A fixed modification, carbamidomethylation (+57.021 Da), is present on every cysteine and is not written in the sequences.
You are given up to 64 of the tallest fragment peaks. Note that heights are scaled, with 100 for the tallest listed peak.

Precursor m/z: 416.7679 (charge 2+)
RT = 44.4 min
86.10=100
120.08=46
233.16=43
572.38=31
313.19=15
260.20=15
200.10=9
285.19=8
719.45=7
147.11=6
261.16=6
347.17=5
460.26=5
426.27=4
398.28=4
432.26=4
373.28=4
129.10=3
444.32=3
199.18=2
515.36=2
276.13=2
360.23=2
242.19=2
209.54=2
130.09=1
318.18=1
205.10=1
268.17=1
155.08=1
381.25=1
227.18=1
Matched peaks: y1 (147.11) | y2 (260.20) | y3 (373.28) | y4 (444.32) | y5 (515.36) | y6 (572.38) | y7 (719.45) | y7 2+ (360.23) | b2 (261.16) | b3 (318.18) | b5 (460.26) | y1-H2O (129.10) | y1-NH3 (130.09) | y2-H2O (242.19) | a2 (233.16) | a5 (432.26) | int(IL-CO) (199.18) | int(GAA) (200.10) | int(FG) (205.10) | int(IL) (227.18) | int(FGA) (276.13) | int(GAAI) (313.19) | int(FGAA) (347.17) | Imm-L/I (86.10) | Imm-F (120.08)
Peptide: LFGAAILK
P(correct): 99%
Molecular formula: C41H69N9O9; Matched intensity: 94%; Bond coverage: 7 of 7; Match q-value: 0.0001; From protein: Slr1161 protein (slr1161, P74236); Organism: Synechocystis sp.; Precursor neutral mass: 831.521 Da

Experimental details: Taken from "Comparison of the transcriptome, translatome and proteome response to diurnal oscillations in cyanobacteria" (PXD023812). Organism: Synechocystis sp. PCC 6803 substr. GT-I. Enzyme used for proteolysis: trypsin. Instrument: Q Exactive HF; fragmentation: HCD.